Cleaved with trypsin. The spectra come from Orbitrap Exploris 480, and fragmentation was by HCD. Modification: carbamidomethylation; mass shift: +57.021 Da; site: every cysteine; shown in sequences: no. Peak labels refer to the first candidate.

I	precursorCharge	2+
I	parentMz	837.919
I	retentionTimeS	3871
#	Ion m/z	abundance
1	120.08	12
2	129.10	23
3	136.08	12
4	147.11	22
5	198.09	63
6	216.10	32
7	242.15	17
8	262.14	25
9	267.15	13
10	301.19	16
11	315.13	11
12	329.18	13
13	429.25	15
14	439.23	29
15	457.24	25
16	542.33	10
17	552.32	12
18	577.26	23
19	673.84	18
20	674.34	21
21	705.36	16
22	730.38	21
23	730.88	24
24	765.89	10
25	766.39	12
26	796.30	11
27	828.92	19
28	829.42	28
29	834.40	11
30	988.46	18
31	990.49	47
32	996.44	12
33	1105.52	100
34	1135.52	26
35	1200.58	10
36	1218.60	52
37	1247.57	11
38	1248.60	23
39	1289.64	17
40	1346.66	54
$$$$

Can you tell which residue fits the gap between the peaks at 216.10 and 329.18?
Here the gap is 113.08, a match for leucine or isoleucine (L/I) with its residue mass of 113.08.

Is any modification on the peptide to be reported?
Yes, list deamidation on N8.

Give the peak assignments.
147.11 (y1); 262.14 (y2); 577.26 (y4); 705.36 (y5); 834.40 (y6); 990.49 (y8); 1105.52 (y9); 1218.60 (y10); 1289.64 (y11); 1346.66 (y12); 673.84 (y12^2+); 730.38 (y13^2+); 765.89 (y14^2+); 216.10 (b3); 329.18 (b4); 457.24 (b6); 129.10 (y1-H2O); 1200.58 (y10-H2O); 198.09 (b3-H2O); 439.23 (b6-H2O); 552.32 (b7-H2O); 301.19 (a4); 429.25 (a6); 828.92 (prec-H2O^2+); 829.42 (prec-NH3^2+); 242.15 (int(ALG)); 674.34 (y12^2+ isotope); 730.88 (y13^2+ isotope); 766.39 (y14^2+ isotope)

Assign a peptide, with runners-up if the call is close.
GSALGALN(deam)GVEKWEDK
Probability: 99%

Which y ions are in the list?
y1, y2, y4, y5, y6, y8, y9, y10, y11, y12, y13 and y14.

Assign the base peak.
Ion y9 is the peak at m/z 1105.52: the last 9 residues (NGVEKWEDK), charge 1+.

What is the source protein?
Elongation factor Tu (tuf, Q8A463, Bacteroides thetaiotaomicron), residues 173 to 188; the same sequence is also encoded elsewhere (other genes: 2).

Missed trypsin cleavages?
Missed cleavage count: 1; located after K12.